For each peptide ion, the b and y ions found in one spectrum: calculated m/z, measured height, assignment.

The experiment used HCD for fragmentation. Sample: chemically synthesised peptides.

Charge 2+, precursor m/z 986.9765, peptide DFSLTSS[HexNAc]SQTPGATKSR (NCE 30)
175.119 | 6 <y1>
262.151 | 12 <y2>
263.103 | 14 <b2>
350.135 | 28 <b3>
390.246 | 7 <y3>
463.219 | 11 <b4>
491.294 | 13 <y4>
564.266 | 11 <b5>
619.352 | 3 <y6>
651.298 | 6 <b6>
716.405 | 100 <y7>
817.453 | 37 <y8>
945.511 | 18 <y9>
1032.543 | 37 <y10>
1322.655 | 3 <y11>
1409.687 | 4 <y12>
1510.734 | 8 <y13>

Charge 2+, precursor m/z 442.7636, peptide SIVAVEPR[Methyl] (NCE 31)
189.135 | 6 <y1>
201.123 | 64 <b2>
257.653 | 2 <y4^2>
286.187 | 71 <y2>
300.192 | 14 <b3>
371.229 | 4 <b4>
415.230 | 13 <y3>
514.298 | 47 <y4>
585.336 | 86 <y5>
684.404 | 100 <y6>

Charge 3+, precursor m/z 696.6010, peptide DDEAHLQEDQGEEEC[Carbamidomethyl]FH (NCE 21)
156.077 | 31 <y1>
231.061 | 20 <b2>
303.145 | 11 <y2>
360.104 | 7 <b3>
431.141 | 6 <b4>
454.166 | 7 <y7^2>
463.176 | 21 <y3>
469.696 | 8 <b8^2>
518.195 | 23 <y8^2>
527.210 | 39 <b9^2>
568.200 | 7 <b5>
575.709 | 9 <y9^2>
591.239 | 42 <b10^2>
592.218 | 46 <y4>
619.750 | 40 <b11^2>
640.230 | 7 <y10^2>
681.284 | 12 <b6>
684.271 | 34 <b12^2>
721.261 | 92 <y5>
748.792 | 18 <b13^2>
809.342 | 36 <b7>
850.304 | 26 <y6>
907.325 | 100 <y7>
929.371 | 12 <y15^2>
938.385 | 32 <b8>
1053.412 | 32 <b9>
1238.492 | 7 <b11>

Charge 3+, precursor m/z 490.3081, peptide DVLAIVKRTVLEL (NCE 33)
132.102 | 29 <y1>
215.103 | 36 <b2>
261.145 | 3 <y2>
328.187 | 12 <b3>
374.229 | 2 <y3>
399.224 | 9 <b4>
429.774 | 1 <y7^2>
479.308 | 8 <y8^2>
535.850 | 20 <y9^2>
571.369 | 44 <y10^2>
574.345 | 1 <y5>
604.890 | 2 <b11^2>
627.911 | 100 <y11^2>
669.411 | 4 <b12^2>
677.445 | 1 <y12^2>
730.446 | 5 <y6>
858.541 | 12 <y7>
957.609 | 13 <y8>
1070.693 | 5 <y9>
1141.730 | 2 <y10>

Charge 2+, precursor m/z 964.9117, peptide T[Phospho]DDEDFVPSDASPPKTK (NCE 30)
248.160 | 2 <y2>
473.308 | 2 <y4>
514.275 | 3 <y10^2>
570.361 | 27 <y5>
656.145 | 1 <b5>
657.393 | 5 <y6>
728.430 | 6 <y7>
759.378 | 1 <y14^2>
816.891 | 1 <y15^2>
843.457 | 2 <y8>
930.489 | 3 <y9>
1027.542 | 100 <y10>
1126.610 | 12 <y11>
1273.679 | 4 <y12>
1388.706 | 1 <y13>

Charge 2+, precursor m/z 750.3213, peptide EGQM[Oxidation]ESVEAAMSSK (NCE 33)
147.113 | 23 <y1>
187.071 | 6 <b2>
234.145 | 36 <y2>
315.130 | 28 <b3>
321.177 | 84 <y3>
452.217 | 52 <y4>
462.165 | 8 <b4>
523.254 | 51 <y5>
593.260 | 7 <y11^2>
594.292 | 63 <y6>
723.334 | 85 <y7>
822.403 | 53 <y8>
909.435 | 100 <y9>
1038.477 | 58 <y10>
1185.513 | 21 <y11>

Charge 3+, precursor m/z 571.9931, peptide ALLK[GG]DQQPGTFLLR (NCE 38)
175.119 | 15 <y1>
185.128 | 23 <b2>
288.203 | 6 <y2>
298.213 | 3 <b3>
401.287 | 10 <y3>
402.242 | 8 <y7^2>
540.350 | 3 <b4>
548.355 | 16 <y4>
649.403 | 14 <y5>
655.377 | 2 <b5>
706.425 | 30 <y6>
765.425 | 1 <y12^2>
783.436 | 2 <b6>
803.477 | 100 <y7>
911.495 | 1 <b7>
931.536 | 5 <y8>
1059.595 | 5 <y9>
1174.621 | 7 <y10>

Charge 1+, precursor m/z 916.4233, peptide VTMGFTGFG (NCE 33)
201.123 | 69 <b2>
223.108 | 94 <y2>
280.129 | 22 <y3>
381.177 | 72 <y4>
389.185 | 100 <b4>
528.245 | 22 <y5>
536.254 | 40 <b5>
694.323 | 32 <b7>
716.307 | 21 <y7>
841.391 | 23 <b8>